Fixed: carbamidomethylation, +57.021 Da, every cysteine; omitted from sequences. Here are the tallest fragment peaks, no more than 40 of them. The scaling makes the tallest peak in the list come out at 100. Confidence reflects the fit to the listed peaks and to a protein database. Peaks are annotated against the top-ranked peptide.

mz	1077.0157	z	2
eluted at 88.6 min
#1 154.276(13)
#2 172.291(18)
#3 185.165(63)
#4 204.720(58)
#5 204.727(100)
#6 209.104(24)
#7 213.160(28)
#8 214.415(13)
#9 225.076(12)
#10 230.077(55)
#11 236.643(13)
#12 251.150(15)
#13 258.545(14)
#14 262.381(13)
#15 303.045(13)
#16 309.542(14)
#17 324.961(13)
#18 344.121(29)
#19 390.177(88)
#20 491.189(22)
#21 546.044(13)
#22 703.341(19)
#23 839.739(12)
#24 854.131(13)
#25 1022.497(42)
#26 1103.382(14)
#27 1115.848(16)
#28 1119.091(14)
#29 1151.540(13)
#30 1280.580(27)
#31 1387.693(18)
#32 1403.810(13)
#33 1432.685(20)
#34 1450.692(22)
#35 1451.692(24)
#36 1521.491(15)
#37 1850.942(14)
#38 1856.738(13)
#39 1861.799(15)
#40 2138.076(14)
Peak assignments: y3 = 390.177 | a2 = 185.165 | y9 = 1022.497 | int. NDN = 344.121 | b2 = 213.160 | y11 = 1280.580 | y13 M+1 = 1451.692 | int. NDNF = 491.189 | y13 = 1450.692 | y13-H2O = 1432.685 | b6 = 703.341 | y10 = 1151.540
Possible sequences:
* VINDNFGIEEGLM(+15.99)TTIHAY (90%)
Modifications: oxidation on M13; Elemental formula: C95H145N23O32S; Share of listed intensity explained: 41%; Cleavages seen: 6 of 18; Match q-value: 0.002; Neutral mass: 2152.017 Da

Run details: Digest: trypsin. Acquisition was done on Q Exactive.